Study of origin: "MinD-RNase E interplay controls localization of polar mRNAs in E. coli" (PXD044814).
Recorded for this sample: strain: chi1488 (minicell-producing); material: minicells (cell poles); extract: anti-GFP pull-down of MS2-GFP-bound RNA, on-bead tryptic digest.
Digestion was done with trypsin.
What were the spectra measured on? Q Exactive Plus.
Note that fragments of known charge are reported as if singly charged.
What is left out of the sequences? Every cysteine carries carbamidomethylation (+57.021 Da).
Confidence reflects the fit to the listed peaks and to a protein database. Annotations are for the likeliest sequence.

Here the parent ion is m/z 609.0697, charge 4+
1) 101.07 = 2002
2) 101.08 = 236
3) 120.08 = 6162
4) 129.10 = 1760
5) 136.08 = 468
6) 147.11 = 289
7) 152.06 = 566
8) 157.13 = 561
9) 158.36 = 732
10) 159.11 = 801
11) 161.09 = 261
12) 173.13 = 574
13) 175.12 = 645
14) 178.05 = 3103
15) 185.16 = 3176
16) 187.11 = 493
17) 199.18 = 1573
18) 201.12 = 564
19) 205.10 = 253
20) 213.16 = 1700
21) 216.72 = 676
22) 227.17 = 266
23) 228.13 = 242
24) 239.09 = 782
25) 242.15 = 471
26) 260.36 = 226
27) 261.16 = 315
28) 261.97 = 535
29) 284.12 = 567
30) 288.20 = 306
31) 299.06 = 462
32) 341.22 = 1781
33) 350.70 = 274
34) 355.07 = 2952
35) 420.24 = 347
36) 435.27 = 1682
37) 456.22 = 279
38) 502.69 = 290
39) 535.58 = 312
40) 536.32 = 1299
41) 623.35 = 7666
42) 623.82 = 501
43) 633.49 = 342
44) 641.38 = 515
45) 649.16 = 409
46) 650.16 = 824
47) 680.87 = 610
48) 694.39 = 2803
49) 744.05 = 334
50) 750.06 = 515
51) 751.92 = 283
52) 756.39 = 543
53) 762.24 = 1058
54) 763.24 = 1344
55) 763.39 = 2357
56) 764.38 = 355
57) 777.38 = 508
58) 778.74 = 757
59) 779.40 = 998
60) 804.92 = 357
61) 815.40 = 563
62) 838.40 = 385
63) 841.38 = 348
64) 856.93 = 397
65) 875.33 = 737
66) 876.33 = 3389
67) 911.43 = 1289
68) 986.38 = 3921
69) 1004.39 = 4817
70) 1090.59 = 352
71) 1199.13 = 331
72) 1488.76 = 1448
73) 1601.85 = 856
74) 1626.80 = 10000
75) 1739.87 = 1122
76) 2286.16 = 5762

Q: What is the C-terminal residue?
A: Arginine [R].

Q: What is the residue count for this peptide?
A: The peptide is 22 residues long.

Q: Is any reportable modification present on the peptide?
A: No, none.

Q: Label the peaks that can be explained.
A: 175.12 -> y1+ +R | 288.20 -> y2+ +L | 435.27 -> y3+ +F | 536.32 -> y4+ +T | 623.35 -> y5+ +S | 694.39 -> y6+ +A | 1090.59 -> y10+ | 778.74 -> y21+++ | 187.11 -> b2+ +VS | 756.39 -> b14++ | 1626.80 -> b15+ +D | 1739.87 -> b16+ +L | 159.11 -> a2+ | 284.12 -> internal PAD | 120.08 -> immonium F

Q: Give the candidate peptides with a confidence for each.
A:
  VSTVRDIEEDKAPADLASTFLR	almost certain, 99%

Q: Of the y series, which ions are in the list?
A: y1, y2, y3, y4, y5, y6, y10 and y21.